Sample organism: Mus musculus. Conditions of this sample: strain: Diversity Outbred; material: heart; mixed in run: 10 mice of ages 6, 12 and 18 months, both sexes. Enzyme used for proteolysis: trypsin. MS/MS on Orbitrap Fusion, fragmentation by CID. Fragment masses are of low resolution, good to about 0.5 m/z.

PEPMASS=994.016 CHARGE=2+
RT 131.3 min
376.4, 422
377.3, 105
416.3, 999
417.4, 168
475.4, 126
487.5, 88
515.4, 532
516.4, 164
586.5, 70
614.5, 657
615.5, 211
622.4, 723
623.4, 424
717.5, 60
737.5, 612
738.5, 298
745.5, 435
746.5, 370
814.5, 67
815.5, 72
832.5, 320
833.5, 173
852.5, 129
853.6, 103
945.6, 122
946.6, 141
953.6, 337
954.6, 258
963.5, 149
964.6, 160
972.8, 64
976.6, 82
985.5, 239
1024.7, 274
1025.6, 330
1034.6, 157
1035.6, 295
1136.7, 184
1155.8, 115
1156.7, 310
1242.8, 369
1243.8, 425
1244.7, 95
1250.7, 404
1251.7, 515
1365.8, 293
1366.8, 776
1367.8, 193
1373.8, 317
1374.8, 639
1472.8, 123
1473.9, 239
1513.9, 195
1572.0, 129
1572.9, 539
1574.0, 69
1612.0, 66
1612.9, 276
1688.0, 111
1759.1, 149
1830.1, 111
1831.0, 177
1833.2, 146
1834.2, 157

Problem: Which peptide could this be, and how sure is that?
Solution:
1) [TMT6plex]-ADVVMSMATDDFVK[TMT6plex] (confident)

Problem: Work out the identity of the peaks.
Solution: 376.4 is y1+ +K[TMT6plex]; 475.4 is y2+ +V; 622.4 is y3+ +F; 737.5 is y4+ +D; 852.5 is y5+ +D; 953.6 is y6+ +T; 1024.7 is y7+ +A; 1155.8 is y8+ +M; 1242.8 is y9+ +S; 1373.8 is y10+ +M; 1472.8 is y11+ +V; 1572.0 is y12+ +V; 416.3 is b2+ +[TMT6plex]-AD; 515.4 is b3+ +V; 614.5 is b4+ +V; 745.5 is b5+ +M; 832.5 is b6+ +S; 963.5 is b7+ +M; 1034.6 is b8+ +A; 1250.7 is b10+ +TD; 1365.8 is b11+ +D; 1612.0 is b13+ +FV; 814.5 is b6-H2O+; 815.5 is b6-NH3+; 945.6 is b7-H2O+; 487.5 is a3+; 586.5 is a4+; 717.5 is a5+; 377.3 is y1+ isotope; 417.4 is b2+ isotope; 516.4 is b3+ isotope; 615.5 is b4+ isotope; 738.5 is y4+ isotope; 833.5 is b6+ isotope; 954.6 is y6+ isotope

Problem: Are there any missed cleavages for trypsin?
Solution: Zero missed sites.

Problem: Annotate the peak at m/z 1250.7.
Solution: m/z 1250.7 is assigned as b10+, that is, the first 10 residues (ADVVMSMATD), charge 1+.

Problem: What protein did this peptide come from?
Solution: Hydroxysteroid dehydrogenase-like protein 2 (Hsdl2, Q2TPA8), residues 437 to 450.